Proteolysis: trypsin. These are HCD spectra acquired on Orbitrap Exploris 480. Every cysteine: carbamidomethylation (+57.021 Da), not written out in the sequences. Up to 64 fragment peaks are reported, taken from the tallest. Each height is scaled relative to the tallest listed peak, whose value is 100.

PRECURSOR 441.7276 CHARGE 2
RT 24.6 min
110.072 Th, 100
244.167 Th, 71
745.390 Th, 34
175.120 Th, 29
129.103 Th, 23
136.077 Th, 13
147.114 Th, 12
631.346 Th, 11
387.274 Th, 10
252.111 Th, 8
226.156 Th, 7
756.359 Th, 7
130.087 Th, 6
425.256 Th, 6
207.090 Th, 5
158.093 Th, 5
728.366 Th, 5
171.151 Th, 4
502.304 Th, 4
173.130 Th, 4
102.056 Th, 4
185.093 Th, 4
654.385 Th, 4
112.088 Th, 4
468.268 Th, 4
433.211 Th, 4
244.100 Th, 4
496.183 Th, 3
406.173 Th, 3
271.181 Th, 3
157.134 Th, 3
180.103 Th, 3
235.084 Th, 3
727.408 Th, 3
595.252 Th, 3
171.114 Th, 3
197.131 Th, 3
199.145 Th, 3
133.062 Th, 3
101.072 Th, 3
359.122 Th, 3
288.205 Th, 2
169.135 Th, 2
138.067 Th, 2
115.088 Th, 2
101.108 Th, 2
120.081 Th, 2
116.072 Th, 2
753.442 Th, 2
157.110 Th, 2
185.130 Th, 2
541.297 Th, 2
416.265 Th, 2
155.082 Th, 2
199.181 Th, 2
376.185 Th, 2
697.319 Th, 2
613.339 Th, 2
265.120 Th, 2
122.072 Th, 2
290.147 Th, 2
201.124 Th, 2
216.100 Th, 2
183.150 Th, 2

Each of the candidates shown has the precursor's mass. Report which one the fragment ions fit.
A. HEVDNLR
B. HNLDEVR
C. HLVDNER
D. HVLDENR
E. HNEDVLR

Candidate E, HNEDVLR. The matched b and y ions number 4 for A, 4 for B, 3 for C, 2 for D and 9 for E.

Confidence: very strong
Marked peaks:
ion	m/z
imm(E)	102.056
imm(H)	110.072
imm(R-NH3)	112.088
y1-H2O	157.110
y1-NH3	158.093
y1	175.120
b2-NH3	235.084
b2	252.111
y2-NH3	271.181
y2	288.205
int. NED	359.122
y3	387.274
p-NH3++	433.211
b4	496.183
y4	502.304
b5	595.252
y5-H2O	613.339
y5	631.346
y6-NH3	728.366
y6	745.390